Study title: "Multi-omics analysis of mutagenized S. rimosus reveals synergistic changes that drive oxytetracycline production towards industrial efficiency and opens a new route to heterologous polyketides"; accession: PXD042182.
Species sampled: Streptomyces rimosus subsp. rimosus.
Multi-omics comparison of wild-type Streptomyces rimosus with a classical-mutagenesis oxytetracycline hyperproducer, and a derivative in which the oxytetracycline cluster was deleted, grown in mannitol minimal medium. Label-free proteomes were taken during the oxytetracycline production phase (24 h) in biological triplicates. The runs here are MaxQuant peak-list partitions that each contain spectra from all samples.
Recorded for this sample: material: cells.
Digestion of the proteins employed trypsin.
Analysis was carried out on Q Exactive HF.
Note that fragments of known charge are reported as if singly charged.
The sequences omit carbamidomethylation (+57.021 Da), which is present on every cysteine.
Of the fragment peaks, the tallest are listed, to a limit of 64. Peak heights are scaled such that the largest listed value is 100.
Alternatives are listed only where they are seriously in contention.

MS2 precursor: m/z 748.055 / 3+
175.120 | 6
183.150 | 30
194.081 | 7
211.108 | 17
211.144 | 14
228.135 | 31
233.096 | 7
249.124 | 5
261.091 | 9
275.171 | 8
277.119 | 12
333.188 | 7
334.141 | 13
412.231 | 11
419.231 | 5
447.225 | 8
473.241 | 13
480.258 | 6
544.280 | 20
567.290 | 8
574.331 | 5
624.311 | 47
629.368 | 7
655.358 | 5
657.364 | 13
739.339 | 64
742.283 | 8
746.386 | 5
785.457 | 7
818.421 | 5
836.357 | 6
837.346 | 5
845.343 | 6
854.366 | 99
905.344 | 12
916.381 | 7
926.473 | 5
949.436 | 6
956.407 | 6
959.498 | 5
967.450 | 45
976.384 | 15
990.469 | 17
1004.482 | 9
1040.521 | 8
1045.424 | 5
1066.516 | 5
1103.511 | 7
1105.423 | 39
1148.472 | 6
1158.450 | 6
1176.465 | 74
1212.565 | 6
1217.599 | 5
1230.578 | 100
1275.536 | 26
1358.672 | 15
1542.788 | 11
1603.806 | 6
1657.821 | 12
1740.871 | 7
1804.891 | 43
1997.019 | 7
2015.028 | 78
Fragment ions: 211.108 = b2-NH3+, 228.135 = b2+, 275.171 = y3+, 334.141 = int(FDA), 412.231 = y4+, 447.225 = int(IFDA), 473.241 = int(PIFD), 544.280 = int(PIFDA), 655.358 = y7+, 657.364 = int(PIFDAL), 818.421 = y8+, 959.498 = y18++, 1004.482 = y10+, 1212.565 = y12-H2O+, 1230.578 = y12+, 1358.672 = y13+, 1542.788 = y15+, 1657.821 = y16+, 1804.891 = y17+, 1997.019 = y19-H2O+, 2015.028 = y19+
Best match: VQPIFDALKPEGEYGSVHAGK
Posterior probability: 99%
Elemental formula: C102H156N26O31; Monoisotopic mass: 2241.1430 Da; Explained intensity: 39%; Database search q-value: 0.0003; Organism: Streptomyces rimosus; Order taken from the database: V1-Q2, A7-L8, P10-E11, G12-E13, G15-V17, A19-K21